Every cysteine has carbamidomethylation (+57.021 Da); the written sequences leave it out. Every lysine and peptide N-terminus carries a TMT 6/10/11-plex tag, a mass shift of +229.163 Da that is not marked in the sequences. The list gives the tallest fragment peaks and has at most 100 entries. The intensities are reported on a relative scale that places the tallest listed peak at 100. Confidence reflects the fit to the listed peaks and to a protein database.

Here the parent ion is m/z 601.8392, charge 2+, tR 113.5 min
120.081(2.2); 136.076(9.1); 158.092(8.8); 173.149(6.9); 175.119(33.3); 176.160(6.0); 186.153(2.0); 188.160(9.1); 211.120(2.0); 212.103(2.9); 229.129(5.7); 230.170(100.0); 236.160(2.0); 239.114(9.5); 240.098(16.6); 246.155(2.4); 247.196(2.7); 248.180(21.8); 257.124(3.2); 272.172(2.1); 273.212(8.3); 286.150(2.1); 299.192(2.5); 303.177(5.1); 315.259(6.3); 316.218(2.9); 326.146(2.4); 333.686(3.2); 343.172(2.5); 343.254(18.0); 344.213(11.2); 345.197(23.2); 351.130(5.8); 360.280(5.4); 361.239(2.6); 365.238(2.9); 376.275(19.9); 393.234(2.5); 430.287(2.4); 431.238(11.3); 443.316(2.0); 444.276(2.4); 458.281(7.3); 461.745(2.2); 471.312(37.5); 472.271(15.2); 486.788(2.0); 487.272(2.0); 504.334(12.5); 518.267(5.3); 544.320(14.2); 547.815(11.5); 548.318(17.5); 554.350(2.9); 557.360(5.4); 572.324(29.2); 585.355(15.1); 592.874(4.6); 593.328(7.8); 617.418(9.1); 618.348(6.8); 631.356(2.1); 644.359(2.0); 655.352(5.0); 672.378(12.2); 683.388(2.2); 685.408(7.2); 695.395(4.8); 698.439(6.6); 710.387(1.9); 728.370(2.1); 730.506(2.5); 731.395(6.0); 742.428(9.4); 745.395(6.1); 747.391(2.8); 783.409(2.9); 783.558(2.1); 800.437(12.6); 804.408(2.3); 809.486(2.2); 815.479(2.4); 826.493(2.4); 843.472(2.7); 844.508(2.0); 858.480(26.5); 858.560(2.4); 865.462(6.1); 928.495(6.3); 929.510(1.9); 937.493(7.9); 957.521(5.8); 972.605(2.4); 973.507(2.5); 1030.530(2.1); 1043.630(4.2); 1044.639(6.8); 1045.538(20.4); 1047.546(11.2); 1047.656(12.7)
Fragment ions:
175.119	y1 +R
246.155	y2 +A
518.267	y5 +GTN
631.356	y6 +L
745.395	y7 +N
858.480	y8 +L
345.197	b1 +D
458.281	b2 +L
572.324	b3 +N
685.408	b4 +L
742.428	b5 +G
843.472	b6 +T
957.521	b7 +N
158.092	y1-NH3
229.129	y2-NH3
343.172	y3-NH3
728.370	y7-NH3
430.287	a2
815.479	a6
593.328	precursor-NH3++
230.170	cleaved tag
Possible identities:
- DLNLGTNAR	99%
PTMs: only the fixed ones
Elemental formula: C47[13C]4H88N15[15N]O17
Precursor error: +1.7 ppm
Backbone bonds with an ion: 8 of 8
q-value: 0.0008
From protein: Up-regulator of cell proliferation (URGCP, Q8TCY9)
Residues: 297-305
Taxon: Homo sapiens

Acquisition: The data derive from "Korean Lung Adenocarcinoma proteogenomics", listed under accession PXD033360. Species of origin: Homo sapiens. Sample conditions: material: lung tissue; clinical group: never-smoker lung adenocarcinoma without EGFR or ALK alteration; extract: tryptic peptides, high-pH reversed-phase fraction, global proteome; fraction: 14. For digestion, trypsin was used. How were the spectra acquired? On Q Exactive, using HCD.